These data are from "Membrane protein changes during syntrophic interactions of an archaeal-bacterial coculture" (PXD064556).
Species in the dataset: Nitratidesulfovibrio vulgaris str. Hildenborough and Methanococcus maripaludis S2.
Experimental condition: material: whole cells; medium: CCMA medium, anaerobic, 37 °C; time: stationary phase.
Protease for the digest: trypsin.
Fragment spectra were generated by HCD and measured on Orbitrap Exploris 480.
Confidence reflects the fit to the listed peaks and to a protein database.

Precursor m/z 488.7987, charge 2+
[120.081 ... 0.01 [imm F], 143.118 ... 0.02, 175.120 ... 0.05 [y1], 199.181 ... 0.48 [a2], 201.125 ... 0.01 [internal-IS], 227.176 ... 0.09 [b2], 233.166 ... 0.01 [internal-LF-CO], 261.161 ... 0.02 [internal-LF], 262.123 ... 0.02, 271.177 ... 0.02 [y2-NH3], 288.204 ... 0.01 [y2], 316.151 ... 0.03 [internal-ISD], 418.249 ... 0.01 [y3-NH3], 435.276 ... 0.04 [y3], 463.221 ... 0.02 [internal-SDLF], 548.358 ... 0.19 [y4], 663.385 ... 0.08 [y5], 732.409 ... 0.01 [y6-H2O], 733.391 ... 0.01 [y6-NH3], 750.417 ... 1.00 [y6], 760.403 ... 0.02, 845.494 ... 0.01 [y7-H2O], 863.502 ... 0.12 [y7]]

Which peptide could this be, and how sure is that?
  LISDLFLR (confidence 99%)

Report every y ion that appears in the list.
y1, y2, y3, y4, y5, y6 and y7.